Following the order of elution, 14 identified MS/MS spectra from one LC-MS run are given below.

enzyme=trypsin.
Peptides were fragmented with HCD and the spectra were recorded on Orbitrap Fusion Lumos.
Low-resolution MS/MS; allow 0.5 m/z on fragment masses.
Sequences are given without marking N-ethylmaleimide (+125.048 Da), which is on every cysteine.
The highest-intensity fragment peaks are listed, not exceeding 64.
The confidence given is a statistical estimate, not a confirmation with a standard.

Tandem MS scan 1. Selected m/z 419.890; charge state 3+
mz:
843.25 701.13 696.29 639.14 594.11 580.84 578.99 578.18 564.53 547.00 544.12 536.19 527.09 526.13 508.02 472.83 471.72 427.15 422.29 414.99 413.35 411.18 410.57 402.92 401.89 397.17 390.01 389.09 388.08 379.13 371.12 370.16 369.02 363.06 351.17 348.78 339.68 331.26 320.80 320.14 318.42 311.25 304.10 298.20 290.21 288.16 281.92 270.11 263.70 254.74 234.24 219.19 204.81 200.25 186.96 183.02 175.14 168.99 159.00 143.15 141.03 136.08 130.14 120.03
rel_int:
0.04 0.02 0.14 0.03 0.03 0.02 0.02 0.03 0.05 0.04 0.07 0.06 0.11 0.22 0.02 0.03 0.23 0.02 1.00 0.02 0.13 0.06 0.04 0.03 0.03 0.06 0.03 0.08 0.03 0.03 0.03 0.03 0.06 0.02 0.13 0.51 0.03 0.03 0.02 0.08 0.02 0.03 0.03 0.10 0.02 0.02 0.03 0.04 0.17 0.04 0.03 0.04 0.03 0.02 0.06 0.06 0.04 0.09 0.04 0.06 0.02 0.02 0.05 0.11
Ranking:
- EGEVFGIHTIR (high, 99%)
Chemical formula: C56H88N16O17; Calculated mass: 1256.6513 Da; Backbone bonds with an ion: 8 of 10; Observed mass: 1256.648 Da
Peaks accounted for: 120.03 = immonium F, 159.00 = a2, 168.99 = b2-H2O, 175.14 = y1, 186.96 = b2, 263.70 = y4++, 298.20 = b3-H2O, 320.14 = y5++, 348.78 = y6++, 389.09 = y3, 413.35 = y7-H2O++, 414.99 = b4, 422.29 = y7++, 471.72 = y8++, 526.13 = y4, 536.19 = y9++, 696.29 = y6, 843.25 = y7

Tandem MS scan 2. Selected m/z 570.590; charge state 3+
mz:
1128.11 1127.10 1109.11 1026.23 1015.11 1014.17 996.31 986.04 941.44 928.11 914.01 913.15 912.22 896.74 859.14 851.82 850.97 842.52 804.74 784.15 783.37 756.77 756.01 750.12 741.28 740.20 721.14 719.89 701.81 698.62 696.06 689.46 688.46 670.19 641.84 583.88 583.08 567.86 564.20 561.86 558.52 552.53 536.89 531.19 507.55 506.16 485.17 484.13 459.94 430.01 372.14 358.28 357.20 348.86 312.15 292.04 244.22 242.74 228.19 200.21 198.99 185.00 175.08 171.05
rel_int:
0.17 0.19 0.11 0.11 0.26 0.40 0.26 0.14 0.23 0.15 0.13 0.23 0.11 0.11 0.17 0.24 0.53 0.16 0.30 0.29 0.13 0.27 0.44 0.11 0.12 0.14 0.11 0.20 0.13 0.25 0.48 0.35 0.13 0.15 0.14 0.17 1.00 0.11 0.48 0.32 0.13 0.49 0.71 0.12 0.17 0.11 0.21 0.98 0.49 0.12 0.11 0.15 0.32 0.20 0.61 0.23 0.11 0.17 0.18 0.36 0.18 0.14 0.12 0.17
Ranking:
- TPDGYEGMYLVGDHR (high, 99%)
Chemical formula: C74H108N20O25S; Calculated mass: 1708.7515 Da; Backbone bonds with an ion: 10 of 14; Observed mass: 1708.748 Da
Peaks accounted for: 175.08 = y1, 198.99 = b2, 292.04 = y5++, 312.15 = y2, 430.01 = y7++, 484.13 = y4, 485.17 = y4 isotope, 507.55 = b9++, 536.89 = y14+++, 564.20 = b10++, 583.08 = y5, 670.19 = y11++, 696.06 = y6, 698.62 = y12++, 756.01 = y13++, 804.74 = y14++, 850.97 = b8, 851.82 = b8 isotope, 859.14 = y7, 1014.17 = b9, 1015.11 = b9 isotope, 1127.10 = b10, 1128.11 = b10 isotope

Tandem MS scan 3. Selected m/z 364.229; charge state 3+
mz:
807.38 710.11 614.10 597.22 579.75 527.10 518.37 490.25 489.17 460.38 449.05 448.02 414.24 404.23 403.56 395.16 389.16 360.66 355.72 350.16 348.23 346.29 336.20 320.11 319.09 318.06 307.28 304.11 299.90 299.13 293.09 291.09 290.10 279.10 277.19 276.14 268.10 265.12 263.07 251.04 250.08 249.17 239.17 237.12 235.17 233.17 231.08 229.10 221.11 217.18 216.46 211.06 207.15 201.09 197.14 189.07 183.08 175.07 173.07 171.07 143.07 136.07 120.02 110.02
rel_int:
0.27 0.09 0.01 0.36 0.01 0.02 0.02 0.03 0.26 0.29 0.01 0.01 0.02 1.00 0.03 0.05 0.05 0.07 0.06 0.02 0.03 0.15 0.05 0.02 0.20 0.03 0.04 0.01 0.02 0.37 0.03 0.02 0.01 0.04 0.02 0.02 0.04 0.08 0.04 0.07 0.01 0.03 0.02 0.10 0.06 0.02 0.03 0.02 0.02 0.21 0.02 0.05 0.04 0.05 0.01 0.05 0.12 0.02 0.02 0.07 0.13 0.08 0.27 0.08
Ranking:
- IGLPIHAITR (high, 99%)
Chemical formula: C50H87N15O12; Calculated mass: 1089.6659 Da; Backbone bonds with an ion: 8 of 9; Observed mass: 1089.665 Da
Peaks accounted for: 110.02 = immonium H, 143.07 = a2, 171.07 = b2, 175.07 = y1, 276.14 = y2, 299.13 = y5++, 355.72 = y6++, 389.16 = y3, 404.23 = y7++, 460.38 = y4 or y8++, 489.17 = y9++, 597.22 = y5, 807.38 = y7

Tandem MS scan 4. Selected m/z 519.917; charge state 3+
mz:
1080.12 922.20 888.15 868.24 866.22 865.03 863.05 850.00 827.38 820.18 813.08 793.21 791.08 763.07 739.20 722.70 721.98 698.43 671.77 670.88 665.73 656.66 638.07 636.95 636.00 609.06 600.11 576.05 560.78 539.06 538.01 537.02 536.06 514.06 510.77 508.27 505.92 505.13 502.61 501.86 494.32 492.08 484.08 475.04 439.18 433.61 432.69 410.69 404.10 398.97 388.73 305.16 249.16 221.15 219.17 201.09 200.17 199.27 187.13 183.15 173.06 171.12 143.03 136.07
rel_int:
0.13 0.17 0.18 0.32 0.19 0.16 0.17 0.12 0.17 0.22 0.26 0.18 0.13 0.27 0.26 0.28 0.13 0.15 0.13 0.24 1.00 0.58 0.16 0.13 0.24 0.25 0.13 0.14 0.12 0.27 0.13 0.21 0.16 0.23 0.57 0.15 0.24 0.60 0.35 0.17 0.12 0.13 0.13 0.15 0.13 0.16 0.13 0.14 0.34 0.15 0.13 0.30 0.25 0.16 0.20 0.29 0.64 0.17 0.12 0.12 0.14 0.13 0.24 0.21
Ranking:
- NLLHTDCMTVTGK (high, 99%)
Chemical formula: C65H108N18O22S2; Calculated mass: 1556.7327 Da; Backbone bonds with an ion: 8 of 12; Observed mass: 1556.729 Da
Peaks accounted for: 200.17 = a2, 305.16 = y3, 404.10 = y4, 432.69 = y7++, 505.13 = y5, 514.06 = parent-H2O+++, 609.06 = y10++, 656.66 = y11-H2O++, 665.73 = y11++, 722.70 = y12++, 922.20 = b7

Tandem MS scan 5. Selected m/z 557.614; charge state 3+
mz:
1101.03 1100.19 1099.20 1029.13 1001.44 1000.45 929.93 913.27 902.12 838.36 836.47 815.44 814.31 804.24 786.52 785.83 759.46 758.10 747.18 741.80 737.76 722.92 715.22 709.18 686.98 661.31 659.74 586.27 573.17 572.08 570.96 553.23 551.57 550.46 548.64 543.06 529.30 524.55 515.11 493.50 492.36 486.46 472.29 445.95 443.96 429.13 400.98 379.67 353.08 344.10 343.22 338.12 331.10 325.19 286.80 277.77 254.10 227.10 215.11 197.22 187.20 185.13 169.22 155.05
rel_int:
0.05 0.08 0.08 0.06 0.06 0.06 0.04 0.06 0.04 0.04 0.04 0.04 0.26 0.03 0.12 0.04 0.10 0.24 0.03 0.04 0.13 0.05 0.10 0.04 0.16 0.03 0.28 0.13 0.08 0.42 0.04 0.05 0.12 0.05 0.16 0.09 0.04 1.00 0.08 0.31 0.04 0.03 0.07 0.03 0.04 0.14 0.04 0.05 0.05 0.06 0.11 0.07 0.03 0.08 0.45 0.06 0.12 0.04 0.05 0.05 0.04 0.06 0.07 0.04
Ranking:
- VPGVFAAGDVADPHYR (high, 99%)
Chemical formula: C76H111N21O22; Calculated mass: 1669.8213 Da; Backbone bonds with an ion: 11 of 15; Observed mass: 1669.820 Da
Peaks accounted for: 254.10 = b3, 286.80 = y4++, 353.08 = b4, 429.13 = y7++, 515.11 = y9++, 524.55 = y15+++, 543.06 = a6, 551.57 = parent-H2O+++, 570.96 = b6, 572.08 = y4, 573.17 = y4 isotope, 586.27 = y11++, 659.74 = y12++, 686.98 = y5, 709.18 = y13++, 737.76 = y14++, 758.10 = y6, 786.52 = y15++, 814.31 = b9, 815.44 = b9 isotope, 913.27 = b10, 1029.13 = y9, 1099.20 = b12, 1100.19 = y10, 1101.03 = y10 isotope

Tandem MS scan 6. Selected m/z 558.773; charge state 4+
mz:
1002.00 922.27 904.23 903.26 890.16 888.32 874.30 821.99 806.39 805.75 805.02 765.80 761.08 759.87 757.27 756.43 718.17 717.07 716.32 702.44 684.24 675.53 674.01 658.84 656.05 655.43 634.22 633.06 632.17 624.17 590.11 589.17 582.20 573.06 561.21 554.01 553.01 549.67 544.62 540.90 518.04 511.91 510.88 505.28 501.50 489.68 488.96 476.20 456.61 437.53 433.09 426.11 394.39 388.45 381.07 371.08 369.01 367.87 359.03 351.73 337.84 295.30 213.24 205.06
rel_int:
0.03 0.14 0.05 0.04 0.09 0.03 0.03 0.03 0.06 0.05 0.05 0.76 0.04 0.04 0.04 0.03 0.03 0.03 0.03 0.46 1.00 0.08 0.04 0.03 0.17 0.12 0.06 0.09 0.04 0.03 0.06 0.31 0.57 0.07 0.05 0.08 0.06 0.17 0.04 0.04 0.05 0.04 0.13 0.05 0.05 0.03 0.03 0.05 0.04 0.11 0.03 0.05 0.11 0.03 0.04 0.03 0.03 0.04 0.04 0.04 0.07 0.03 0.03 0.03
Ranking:
- LPSQYIYGFGETDHSSFRK (high, 99%)
Chemical formula: C102H146N26O31; Calculated mass: 2231.0647 Da; Backbone bonds with an ion: 8 of 18; Observed mass: 2231.063 Da
Peaks accounted for: 426.11 = b4, 437.53 = y11+++, 510.88 = y13+++, 554.01 = y9++, 582.20 = y10++, 589.17 = b5, 590.11 = b5 isotope, 624.17 = y5, 656.05 = y11++, 684.24 = y12++, 702.44 = b6, 765.80 = y13++, 922.27 = b8

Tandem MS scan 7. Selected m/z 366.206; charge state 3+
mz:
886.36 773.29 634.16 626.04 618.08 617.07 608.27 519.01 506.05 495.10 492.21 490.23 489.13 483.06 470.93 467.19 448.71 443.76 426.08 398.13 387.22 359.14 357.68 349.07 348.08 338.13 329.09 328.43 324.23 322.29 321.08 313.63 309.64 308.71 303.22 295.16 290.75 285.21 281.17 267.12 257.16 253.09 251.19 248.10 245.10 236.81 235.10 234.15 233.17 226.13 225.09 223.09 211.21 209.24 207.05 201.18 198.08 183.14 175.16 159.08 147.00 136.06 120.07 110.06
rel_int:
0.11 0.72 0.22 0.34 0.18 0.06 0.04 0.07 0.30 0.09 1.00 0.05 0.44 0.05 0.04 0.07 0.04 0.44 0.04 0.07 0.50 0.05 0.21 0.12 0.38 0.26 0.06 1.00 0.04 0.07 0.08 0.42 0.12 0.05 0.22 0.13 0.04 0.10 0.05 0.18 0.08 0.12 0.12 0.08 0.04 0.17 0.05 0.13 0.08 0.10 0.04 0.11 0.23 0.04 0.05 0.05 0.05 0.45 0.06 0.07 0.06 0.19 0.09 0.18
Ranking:
- LPIFHWGAR (high, 99%)
Chemical formula: C54H77N15O10; Calculated mass: 1095.5978 Da; Backbone bonds with an ion: 8 of 8; Observed mass: 1095.596 Da
Peaks accounted for: 110.06 = immonium H, 120.07 = immonium F, 159.08 = immonium W, 175.16 = y1, 183.14 = a2, 211.21 = b2, 245.10 = y4++, 285.21 = y3-H2O, 303.22 = y3, 313.63 = y5++, 324.23 = b3, 328.43 = y8+++, 387.22 = y6++, 426.08 = b7++, 443.76 = y7++, 489.13 = y4, 490.23 = y4 isotope, 492.21 = y8++, 608.27 = b5, 626.04 = y5, 773.29 = y6, 886.36 = y7

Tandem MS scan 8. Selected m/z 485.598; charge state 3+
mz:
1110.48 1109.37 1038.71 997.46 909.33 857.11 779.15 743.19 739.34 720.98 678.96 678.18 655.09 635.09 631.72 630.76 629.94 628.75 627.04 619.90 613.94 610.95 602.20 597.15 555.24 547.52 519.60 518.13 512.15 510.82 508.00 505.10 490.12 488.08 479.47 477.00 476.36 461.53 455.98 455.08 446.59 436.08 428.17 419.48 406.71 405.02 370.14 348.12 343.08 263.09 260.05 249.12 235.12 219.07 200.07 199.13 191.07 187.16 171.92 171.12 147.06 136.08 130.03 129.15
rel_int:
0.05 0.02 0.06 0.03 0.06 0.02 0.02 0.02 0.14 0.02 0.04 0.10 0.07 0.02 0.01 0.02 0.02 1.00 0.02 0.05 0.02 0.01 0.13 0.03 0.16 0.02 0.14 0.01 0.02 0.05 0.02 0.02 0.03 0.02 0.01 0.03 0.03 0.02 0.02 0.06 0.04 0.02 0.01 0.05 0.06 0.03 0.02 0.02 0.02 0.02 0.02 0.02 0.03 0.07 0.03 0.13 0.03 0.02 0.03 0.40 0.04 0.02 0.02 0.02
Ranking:
- VVFAEGIHPNMLK (high, 99%)
Chemical formula: C67H107N17O17S; Calculated mass: 1453.7752 Da; Backbone bonds with an ion: 8 of 12; Observed mass: 1453.772 Da
Peaks accounted for: 129.15 = y1-H2O, 147.06 = y1, 171.12 = a2, 199.13 = b2, 519.60 = y9++, 555.24 = y10++, 602.20 = y5, 628.75 = y11++, 655.09 = b12++, 678.18 = y12++, 739.34 = y6, 909.33 = y8

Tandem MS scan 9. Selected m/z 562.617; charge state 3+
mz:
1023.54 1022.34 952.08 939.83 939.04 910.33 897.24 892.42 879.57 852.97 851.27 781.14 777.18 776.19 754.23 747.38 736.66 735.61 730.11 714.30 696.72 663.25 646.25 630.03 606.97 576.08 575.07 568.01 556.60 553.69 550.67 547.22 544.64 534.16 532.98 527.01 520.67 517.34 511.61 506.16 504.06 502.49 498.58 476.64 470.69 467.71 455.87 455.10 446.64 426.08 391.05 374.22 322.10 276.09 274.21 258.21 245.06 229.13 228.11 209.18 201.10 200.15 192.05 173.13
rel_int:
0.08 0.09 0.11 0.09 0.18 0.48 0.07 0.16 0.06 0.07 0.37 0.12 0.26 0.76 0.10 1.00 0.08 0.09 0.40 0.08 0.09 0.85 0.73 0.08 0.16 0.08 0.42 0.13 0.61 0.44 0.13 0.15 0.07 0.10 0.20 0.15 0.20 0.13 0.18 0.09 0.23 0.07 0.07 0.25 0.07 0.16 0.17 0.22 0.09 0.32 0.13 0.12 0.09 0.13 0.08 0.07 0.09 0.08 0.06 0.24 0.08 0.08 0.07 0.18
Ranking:
- AHPDIEIYTAALDEK (high, 99%)
Chemical formula: C75H116N18O26; Calculated mass: 1684.8308 Da; Backbone bonds with an ion: 9 of 14; Observed mass: 1684.829 Da
Peaks accounted for: 209.18 = b2, 276.09 = y2, 374.22 = y7++, 391.05 = y3, 504.06 = y4, 506.16 = a5, 520.67 = b9++, 547.22 = b10-H2O++, 575.07 = y5, 576.08 = y5 isotope, 646.25 = y6, 663.25 = b6, 696.72 = b13-H2O++, 747.38 = y7, 776.19 = b7, 777.18 = b7 isotope, 910.33 = y8

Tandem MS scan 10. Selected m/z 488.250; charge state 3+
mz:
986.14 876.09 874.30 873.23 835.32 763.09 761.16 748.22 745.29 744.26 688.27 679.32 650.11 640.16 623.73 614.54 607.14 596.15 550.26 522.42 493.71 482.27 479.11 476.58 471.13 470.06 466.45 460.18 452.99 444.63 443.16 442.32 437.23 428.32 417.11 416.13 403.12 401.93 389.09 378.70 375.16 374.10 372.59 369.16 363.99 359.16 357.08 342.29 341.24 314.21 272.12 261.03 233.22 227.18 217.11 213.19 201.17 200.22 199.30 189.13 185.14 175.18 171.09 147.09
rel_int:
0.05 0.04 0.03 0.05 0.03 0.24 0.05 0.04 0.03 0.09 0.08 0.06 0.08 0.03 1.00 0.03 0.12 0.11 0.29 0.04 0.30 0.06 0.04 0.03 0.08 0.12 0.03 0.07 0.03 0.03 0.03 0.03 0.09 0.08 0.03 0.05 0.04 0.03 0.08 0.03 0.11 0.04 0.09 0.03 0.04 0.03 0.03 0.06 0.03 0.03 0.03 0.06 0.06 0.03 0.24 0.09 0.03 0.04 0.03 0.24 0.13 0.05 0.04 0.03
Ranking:
- SEFLLEHGFIDR (high, 99%)
Chemical formula: C67H99N17O20; Calculated mass: 1461.7252 Da; Backbone bonds with an ion: 10 of 11; Observed mass: 1461.728 Da
Peaks accounted for: 175.18 = y1, 189.13 = a2, 217.11 = b2, 272.12 = y2-H2O, 363.99 = b3, 372.59 = y6++, 403.12 = y3, 428.32 = y7-H2O++ or b7++, 437.23 = y7++, 493.71 = y8++, 550.26 = y4, 607.14 = y5, 623.73 = y10++, 688.27 = y11++, 744.26 = y6, 745.29 = y6 isotope, 873.23 = y7, 874.30 = y7 isotope

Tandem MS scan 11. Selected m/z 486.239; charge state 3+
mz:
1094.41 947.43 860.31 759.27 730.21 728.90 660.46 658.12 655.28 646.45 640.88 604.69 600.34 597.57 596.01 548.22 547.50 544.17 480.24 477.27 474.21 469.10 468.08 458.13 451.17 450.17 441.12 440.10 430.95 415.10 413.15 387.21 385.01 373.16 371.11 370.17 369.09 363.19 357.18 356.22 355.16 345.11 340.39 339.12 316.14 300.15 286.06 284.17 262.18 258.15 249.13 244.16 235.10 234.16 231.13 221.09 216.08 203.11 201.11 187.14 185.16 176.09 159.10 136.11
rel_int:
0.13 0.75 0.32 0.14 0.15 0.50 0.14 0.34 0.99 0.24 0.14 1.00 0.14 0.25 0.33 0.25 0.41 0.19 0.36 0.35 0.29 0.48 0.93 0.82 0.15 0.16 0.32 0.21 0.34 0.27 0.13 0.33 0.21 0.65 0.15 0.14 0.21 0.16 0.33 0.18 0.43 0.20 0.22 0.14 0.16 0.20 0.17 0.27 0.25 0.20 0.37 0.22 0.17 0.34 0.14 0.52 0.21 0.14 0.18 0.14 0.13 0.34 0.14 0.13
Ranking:
- FTNFSMANLFHK (high, 99%)
Chemical formula: C68H97N17O17S; Calculated mass: 1455.6969 Da; Backbone bonds with an ion: 9 of 11; Observed mass: 1455.695 Da
Peaks accounted for: 216.08 = y3++, 221.09 = a2, 231.13 = b2-H2O, 249.13 = b2, 284.17 = y2, 345.11 = b3-H2O, 363.19 = b3, 413.15 = y3-H2O, 430.95 = y7++ or y3, 474.21 = y8++, 480.24 = parent-H2O+++, 544.17 = y4, 547.50 = y9++, 604.69 = y10++, 655.28 = y11++, 658.12 = y5, 860.31 = y7, 947.43 = y8, 1094.41 = y9

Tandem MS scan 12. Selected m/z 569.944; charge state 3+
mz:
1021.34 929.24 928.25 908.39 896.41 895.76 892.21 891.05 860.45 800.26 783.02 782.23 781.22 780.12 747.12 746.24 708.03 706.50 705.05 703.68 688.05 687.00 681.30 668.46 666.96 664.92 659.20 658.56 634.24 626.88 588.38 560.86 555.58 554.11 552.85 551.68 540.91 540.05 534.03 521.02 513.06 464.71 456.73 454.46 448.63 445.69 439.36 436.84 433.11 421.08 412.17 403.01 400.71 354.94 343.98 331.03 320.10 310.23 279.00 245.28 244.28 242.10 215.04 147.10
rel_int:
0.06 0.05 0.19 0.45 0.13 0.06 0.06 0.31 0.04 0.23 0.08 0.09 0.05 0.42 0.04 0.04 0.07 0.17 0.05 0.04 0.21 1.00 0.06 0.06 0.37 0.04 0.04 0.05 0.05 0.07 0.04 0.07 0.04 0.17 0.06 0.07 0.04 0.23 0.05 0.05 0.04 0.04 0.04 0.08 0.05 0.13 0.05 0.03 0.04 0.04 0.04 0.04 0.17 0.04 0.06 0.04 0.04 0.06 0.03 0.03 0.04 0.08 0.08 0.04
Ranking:
- HDTDAFIQLIDEYK (high, 99%)
Chemical formula: C77H114N18O26; Calculated mass: 1706.8152 Da; Backbone bonds with an ion: 7 of 13; Observed mass: 1706.810 Da
Peaks accounted for: 147.10 = y1, 400.71 = b7++, 421.08 = y3-H2O, 445.69 = y7-H2O++, 454.46 = y7++, 464.71 = b8++, 540.05 = b5, 540.91 = b5 isotope, 554.11 = y4, 666.96 = y5, 687.00 = b6, 688.05 = b6 isotope, 780.12 = y6, 782.23 = b7-H2O, 800.26 = b7, 908.39 = y7, 928.25 = b8, 929.24 = b8 isotope, 1021.34 = y8

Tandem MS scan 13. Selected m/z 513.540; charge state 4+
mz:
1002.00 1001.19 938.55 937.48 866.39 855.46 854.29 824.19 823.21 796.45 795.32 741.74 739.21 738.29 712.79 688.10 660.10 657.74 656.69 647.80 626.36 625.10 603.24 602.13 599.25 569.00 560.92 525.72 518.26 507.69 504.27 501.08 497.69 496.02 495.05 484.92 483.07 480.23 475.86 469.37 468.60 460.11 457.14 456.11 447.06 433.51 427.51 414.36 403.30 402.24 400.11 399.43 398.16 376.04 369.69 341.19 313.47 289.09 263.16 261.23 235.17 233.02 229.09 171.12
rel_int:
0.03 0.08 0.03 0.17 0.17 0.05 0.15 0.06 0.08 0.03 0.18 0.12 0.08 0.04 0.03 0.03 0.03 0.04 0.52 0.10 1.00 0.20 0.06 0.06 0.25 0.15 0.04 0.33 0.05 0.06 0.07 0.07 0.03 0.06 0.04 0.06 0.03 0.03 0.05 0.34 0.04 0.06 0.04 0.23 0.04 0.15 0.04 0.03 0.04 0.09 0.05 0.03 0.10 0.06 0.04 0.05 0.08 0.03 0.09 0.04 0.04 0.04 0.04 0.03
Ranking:
- RIADLGIDFLAAGIGNIHGK (high, 99%)
Chemical formula: C92H151N27O26; Calculated mass: 2050.1324 Da; Backbone bonds with an ion: 11 of 19; Observed mass: 2050.131 Da
Peaks accounted for: 398.16 = y8++, 433.51 = y9++, 456.11 = b4, 457.14 = b4 isotope, 469.37 = y10++, 525.72 = y11++, 569.00 = b5, 599.25 = y12++, 625.10 = y6, 626.36 = b6, 647.80 = y13-H2O++, 656.69 = y13++, 738.29 = y7, 739.21 = b7, 741.74 = y15++, 795.32 = y8, 796.45 = y8 isotope, 854.29 = b8, 855.46 = b8 isotope, 866.39 = y9, 937.48 = y10, 938.55 = y10 isotope, 1001.19 = b9, 1002.00 = b9 isotope

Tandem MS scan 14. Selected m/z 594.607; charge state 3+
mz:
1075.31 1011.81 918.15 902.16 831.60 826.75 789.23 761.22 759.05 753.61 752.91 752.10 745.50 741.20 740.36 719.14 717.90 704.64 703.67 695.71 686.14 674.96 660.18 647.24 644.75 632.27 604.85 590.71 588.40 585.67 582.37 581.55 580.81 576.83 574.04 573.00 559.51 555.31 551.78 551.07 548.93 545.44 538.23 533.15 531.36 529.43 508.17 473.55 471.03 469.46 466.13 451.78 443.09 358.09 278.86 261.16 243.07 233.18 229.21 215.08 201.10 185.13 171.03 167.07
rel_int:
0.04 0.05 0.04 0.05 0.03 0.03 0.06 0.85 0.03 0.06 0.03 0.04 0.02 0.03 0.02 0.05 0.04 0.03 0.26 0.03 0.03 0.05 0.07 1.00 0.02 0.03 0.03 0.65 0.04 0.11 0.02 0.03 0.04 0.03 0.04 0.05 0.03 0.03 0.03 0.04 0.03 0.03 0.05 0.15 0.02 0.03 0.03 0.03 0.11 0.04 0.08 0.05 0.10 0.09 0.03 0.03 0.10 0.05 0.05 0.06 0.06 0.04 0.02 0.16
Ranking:
- EMDLLDYLEECRK (high, 99%)
Chemical formula: C76H120N18O27S2; Calculated mass: 1780.8012 Da; Backbone bonds with an ion: 9 of 12; Observed mass: 1780.799 Da
Peaks accounted for: 233.18 = a2, 243.07 = b2-H2O, 261.16 = b2, 358.09 = b3-H2O, 443.09 = y6-H2O++ or y6-NH3++, 451.78 = y6++, 471.03 = b4-H2O, 531.36 = y3, 533.15 = y7++, 590.71 = y8++, 647.24 = y9++, 660.18 = y4, 703.67 = y10++, 761.22 = y11++, 789.23 = y5